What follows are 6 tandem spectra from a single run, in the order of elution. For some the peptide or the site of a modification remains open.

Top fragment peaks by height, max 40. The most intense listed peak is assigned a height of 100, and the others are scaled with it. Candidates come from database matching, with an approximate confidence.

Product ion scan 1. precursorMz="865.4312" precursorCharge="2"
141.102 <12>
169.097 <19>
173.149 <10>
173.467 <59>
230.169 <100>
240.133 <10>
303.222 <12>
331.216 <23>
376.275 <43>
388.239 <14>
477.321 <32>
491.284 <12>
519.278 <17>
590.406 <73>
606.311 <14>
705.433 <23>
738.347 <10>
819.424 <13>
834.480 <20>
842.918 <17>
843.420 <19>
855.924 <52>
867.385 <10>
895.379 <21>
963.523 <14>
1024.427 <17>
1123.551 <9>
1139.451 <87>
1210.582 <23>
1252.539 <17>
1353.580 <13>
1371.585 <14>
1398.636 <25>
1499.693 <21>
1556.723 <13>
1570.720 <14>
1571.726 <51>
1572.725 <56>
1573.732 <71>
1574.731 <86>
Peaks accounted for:
376.275 y1 +K[TMT6plex]
477.321 y2 +T
590.406 y3 +L
705.433 y4 +D
834.480 y5 +E
963.523 y6 +E
1123.551 y7 +C[Carbamidomethyl]
1210.582 y8 +S
1398.636 y10 +GM
331.216 b1 +[TMT6plex]-T
388.239 b2 +G
519.278 b3 +M
606.311 b4 +S
895.379 b6 +C[Carbamidomethyl]E
1024.427 b7 +E
1139.451 b8 +D
1252.539 b9 +L
1353.580 b10 +T
303.222 a1
491.284 a3
867.385 a6
855.924 prec-H2O++
230.169 cleaved tag
Putative peptide: [TMT6plex]-TGMSC[Carbamidomethyl]EEDLTK[TMT6plex] at M+1
Confidence in the match: very strong, 99%
Modified residues: a TMT 6/10/11-plex tag on the N-terminus, carbamidomethylation on C5 and a TMT 6/10/11-plex tag on K11
Backbone bonds with an ion: 10 of 10

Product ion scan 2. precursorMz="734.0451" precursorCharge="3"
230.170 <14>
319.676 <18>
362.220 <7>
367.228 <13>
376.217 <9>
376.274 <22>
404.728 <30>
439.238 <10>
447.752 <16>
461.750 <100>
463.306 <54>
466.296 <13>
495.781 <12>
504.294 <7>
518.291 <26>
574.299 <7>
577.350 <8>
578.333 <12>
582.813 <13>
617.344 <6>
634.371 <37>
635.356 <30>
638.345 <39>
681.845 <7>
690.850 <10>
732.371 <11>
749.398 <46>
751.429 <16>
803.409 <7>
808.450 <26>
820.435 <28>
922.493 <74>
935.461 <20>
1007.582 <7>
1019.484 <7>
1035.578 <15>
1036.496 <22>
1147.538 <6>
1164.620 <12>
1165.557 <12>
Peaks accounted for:
376.274 y1 +K[TMT6plex]
463.306 y2 +S
578.333 y3 +N[Deamidated]
635.356 y4 +G
749.398 y5 +N
820.435 y6 +A
935.461 y7 +D
1165.557 y9 +ET
367.228 b1 +[TMT6plex]-H
466.296 b2 +V
638.345 b4 +GD
319.676 b4++
751.429 b5 +L
376.217 b5++
808.450 b6 +G
404.728 b6++
922.493 b7 +N
461.750 b7++
1035.578 b8 +I
518.291 b8++
1164.620 b9 +E
582.813 b9++
690.850 b11++ +TD
617.344 y4-H2O
732.371 y5-NH3
803.409 y6-NH3
1019.484 y8-NH3
1147.538 y9-H2O
574.299 b9-NH3++
681.845 b11-H2O++
1007.582 a8
230.170 cleaved tag
Putative peptide: [TMT6plex]-HVGDLGNIETDANGN[Deamidated]SK[TMT6plex]
Confidence in the match: weak, 60%
Alternatives: [TMT6plex]-HVGDLGNIETDAN[Deamidated]GNSK[TMT6plex] (weak, 40%)
Localization is not certain.

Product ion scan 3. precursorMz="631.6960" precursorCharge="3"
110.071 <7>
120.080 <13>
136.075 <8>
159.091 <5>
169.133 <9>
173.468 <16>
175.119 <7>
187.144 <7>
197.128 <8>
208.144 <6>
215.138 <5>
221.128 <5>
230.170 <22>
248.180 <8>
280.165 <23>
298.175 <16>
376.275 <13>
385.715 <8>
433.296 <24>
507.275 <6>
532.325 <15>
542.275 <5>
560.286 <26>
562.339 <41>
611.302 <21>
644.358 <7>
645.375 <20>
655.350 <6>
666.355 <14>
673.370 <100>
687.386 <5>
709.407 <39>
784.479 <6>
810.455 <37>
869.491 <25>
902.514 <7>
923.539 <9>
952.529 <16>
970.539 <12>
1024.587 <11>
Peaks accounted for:
376.275 y1 +K[TMT6plex]
562.339 y2 +E[Carbamidomethyl]
709.407 y3 +F
810.455 y4 +T
923.539 y5 +L
1024.587 y6 +T
560.286 b4
673.370 b5 +I
869.491 b7 +PV
970.539 b8 +T
542.275 b4-H2O
952.529 b8-H2O
645.375 a5
169.133 PV-CO internal
187.144 TL-CO internal
197.128 PV internal
215.138 TL internal
280.165 SIP-H2O internal
298.175 SIP internal
120.080 imm. F
230.170 cleaved tag
Putative peptide: [TMT6plex]-EGGSIPVTLTFE[Carbamidomethyl]K[TMT6plex]
Confidence in the match: moderate, 75%
Alternatives: none of these (very weak, 25%)

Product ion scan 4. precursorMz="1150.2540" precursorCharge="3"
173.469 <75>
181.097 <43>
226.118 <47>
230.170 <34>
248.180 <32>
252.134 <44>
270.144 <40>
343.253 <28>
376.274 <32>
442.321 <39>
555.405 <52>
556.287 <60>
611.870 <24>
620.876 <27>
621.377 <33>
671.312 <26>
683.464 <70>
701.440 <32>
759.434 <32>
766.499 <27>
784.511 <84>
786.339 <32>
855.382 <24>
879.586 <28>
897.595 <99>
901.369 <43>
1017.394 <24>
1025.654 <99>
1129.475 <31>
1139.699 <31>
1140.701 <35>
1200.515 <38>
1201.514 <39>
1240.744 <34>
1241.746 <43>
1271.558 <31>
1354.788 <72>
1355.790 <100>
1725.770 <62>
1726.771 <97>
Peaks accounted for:
556.287 y4
671.312 y5 +D
786.339 y6 +D
901.369 y7 +D
1129.475 y9 +LD
1200.515 y10 +A
1271.558 y11 +A
1725.770 y15
343.253 b1 +[TMT6plex]-I
442.321 b2 +V
555.405 b3 +I
683.464 b4 +Q
784.511 b5 +T
897.595 b6 +L
1025.654 b7 +Q
1139.699 b8 +N
1240.744 b9 +T
1354.788 b10 +N
766.499 b5-H2O
879.586 b6-H2O
226.118 PQ internal
252.134 PTA-H2O internal
270.144 PTA internal
230.170 cleaved tag
1140.701 b8 iso1
1201.514 y10 iso1
1241.746 b9 iso1
1355.790 b10 iso1
1726.771 y15 iso1
Putative peptide: [TMT6plex]-IVIQTLQNTNPTAVPQTQAALDDDDFFSR at M+1
Confidence in the match: moderate, 80%
Alternatives: none of these (very weak, 20%)

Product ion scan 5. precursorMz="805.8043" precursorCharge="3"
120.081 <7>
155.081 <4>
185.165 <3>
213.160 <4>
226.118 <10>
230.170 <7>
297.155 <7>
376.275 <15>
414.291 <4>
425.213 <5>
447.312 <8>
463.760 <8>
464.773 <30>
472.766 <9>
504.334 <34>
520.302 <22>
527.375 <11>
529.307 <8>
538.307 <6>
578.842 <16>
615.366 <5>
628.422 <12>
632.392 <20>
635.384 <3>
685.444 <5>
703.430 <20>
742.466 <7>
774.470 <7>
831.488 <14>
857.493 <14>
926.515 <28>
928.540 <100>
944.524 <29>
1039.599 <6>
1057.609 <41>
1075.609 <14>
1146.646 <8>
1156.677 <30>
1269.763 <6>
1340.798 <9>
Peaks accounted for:
376.275 y1 +K[TMT6plex]
447.312 y2 +A
504.334 y3 +G
632.392 y4 +Q
703.430 y5 +A
774.470 y6 +A
831.488 y7 +G
928.540 y8 +P
464.773 y8++
1075.609 y9 +F
538.307 y9++
1146.646 y10 +A
414.291 b2 +[TMT6plex]-IA
527.375 b3 +L
628.422 b4 +T
685.444 b5 +G
742.466 b6 +G
857.493 b7 +N[Deamidated]
944.524 b8 +S
1057.609 b9 +L
1156.677 b10 +V
1269.763 b11 +I
1340.798 b12 +A
615.366 y4-NH3
926.515 b8-H2O
1039.599 b9-H2O
155.081 PG internal
185.165 LV-CO internal
213.160 LV internal
226.118 PGA internal
297.155 PGAA internal
425.213 PGAAQ internal
120.081 imm. F
230.170 cleaved tag
Putative peptide: [TMT6plex]-IALTGGN[Deamidated]SLVIAFPGAAQGAK[TMT6plex]
Confidence in the match: very strong, 99%
Modified residues: a TMT 6/10/11-plex tag on the N-terminus, deamidation on N7 and a TMT 6/10/11-plex tag on K21
Precursor mass error: -1.2 ppm
Backbone bonds with an ion: 19 of 20

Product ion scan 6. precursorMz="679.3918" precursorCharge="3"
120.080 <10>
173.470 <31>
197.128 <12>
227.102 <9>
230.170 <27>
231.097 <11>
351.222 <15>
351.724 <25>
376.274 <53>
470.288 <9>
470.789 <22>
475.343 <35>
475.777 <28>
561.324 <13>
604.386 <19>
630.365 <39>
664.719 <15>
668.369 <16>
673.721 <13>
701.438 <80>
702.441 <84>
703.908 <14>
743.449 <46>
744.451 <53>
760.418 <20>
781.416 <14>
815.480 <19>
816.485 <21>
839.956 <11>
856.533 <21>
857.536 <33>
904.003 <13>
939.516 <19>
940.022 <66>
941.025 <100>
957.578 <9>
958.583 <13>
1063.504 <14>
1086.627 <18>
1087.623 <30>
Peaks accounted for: nothing assigned
Putative peptide: no reliable match

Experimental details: The biological source of the sample is Thermochaetoides thermophila. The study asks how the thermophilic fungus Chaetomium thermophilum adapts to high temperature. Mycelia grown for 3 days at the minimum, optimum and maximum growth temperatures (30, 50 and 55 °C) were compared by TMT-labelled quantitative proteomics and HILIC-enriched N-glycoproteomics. The sample: strain: CGMCC 3.17990; material: mycelium; medium: CCM medium; time: 3 days growth; temperature: 30, 50 and 55 °C mixed in one TMT set; fraction: 4. Enzyme: trypsin. Spectra were recorded on Q Exactive Plus using HCD fragmentation.